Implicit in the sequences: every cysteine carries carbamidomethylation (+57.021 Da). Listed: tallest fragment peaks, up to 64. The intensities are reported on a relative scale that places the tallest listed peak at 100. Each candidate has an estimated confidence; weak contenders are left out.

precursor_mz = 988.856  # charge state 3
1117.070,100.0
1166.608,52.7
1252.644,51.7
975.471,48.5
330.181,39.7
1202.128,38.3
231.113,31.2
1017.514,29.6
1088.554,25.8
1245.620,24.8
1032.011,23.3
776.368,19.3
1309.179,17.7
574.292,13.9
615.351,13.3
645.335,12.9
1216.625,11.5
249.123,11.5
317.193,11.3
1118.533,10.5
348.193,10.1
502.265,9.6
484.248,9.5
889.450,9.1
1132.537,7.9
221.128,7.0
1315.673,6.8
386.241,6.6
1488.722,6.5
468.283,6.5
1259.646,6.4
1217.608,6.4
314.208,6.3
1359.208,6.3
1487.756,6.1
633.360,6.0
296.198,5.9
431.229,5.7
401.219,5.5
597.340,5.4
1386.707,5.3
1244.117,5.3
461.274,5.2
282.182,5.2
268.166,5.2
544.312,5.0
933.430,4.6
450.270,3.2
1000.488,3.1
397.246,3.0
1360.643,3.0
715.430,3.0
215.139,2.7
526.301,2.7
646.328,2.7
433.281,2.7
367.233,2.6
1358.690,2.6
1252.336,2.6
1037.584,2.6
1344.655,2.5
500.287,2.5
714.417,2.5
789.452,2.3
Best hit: unassigned
Precursor neutral mass: 2963.546 Da

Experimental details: The biological source of the sample is Streptococcus mutans serotype C. Sample conditions: material: cytoplasmic membrane; medium: Terleckyj defined medium; genotype: sfp deletion. Proteins were subjected to digestion with trypsin. These spectra were measured on Q Exactive HF.